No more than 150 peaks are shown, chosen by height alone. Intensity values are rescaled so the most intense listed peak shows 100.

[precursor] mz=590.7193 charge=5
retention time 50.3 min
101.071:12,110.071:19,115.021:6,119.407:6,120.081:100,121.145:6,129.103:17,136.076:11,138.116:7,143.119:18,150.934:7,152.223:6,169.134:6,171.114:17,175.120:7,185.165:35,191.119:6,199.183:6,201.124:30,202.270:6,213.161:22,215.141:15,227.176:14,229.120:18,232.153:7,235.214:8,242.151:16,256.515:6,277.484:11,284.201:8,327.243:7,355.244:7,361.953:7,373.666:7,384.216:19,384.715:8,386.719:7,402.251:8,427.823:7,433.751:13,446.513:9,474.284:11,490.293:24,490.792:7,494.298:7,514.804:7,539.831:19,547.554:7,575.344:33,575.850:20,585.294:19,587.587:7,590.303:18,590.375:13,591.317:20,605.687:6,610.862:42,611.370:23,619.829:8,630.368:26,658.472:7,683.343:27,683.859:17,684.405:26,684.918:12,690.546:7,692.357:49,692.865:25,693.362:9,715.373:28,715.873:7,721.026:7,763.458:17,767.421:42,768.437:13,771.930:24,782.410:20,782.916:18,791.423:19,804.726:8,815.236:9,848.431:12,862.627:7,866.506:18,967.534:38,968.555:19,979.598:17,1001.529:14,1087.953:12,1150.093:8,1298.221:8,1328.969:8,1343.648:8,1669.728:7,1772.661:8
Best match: ELQKPDSFHSLTPTFAAVLVHIDNLR via the M+1 peak
Confidence: highly likely, 90%
Other contenders: -
Intensity explained: 45% | Bond coverage: 12 of 25 | Taxon: Homo sapiens
Peak identities:
101.071,immonium Q
110.071,immonium H
120.081,immonium F
175.120,y1
215.141,a2
242.151,int AAV
284.201,int AVL
384.216,y6++
384.715,y6++ iso1
402.251,y3
433.751,y7++
490.293,y8++
490.792,y8++ iso1
539.831,y9++
575.344,y10++
575.850,y10++ iso1
585.294,b10++
610.862,y11++
630.368,y5
683.343,b12-H2O++
684.405,y12++
692.357,b12++
767.421,y6
782.410,b14-H2O++
782.916,b14-H2O++ iso1
791.423,b14++
866.506,y7
979.598,y8

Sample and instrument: Source species: Homo sapiens. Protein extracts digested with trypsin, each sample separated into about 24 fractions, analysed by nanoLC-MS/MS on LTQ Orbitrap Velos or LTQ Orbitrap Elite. The proteins underwent trypsin digestion. Frag. method: HCD.